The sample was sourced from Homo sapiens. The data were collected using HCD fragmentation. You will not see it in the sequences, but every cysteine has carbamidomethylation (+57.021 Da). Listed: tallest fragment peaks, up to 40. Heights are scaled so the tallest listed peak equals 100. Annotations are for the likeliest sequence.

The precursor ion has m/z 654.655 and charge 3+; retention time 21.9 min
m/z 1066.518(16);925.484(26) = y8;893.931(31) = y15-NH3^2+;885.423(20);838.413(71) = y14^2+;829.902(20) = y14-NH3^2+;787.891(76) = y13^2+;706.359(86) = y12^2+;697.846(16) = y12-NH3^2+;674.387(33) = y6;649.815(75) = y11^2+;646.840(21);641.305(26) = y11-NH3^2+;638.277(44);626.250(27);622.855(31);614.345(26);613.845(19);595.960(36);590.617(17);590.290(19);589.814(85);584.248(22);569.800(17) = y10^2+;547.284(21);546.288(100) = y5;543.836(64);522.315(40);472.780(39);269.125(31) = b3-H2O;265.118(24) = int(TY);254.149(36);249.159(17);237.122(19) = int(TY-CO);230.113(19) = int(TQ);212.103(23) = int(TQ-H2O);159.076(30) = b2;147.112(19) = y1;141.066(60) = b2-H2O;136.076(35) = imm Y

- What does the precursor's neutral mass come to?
  1960.943 Da, the result of (m/z minus 1.00728) times 3.

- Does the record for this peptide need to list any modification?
  The answer is no.

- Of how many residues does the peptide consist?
  17 residues in total.

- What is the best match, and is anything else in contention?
  GTQTYICNVNHKPSNTK [99%]

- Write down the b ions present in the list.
  b2.

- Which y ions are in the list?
  y1, y5, y6, y8, y10, y11, y12, y13 and y14.

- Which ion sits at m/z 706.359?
  m/z 706.359 is due to y12^2+, that is, the last 12 residues (ICNVNHKPSNTK), charge 2+.

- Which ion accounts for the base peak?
  You are looking at y5 at m/z 546.288, which corresponds to the last 5 residues (PSNTK), charge 1+.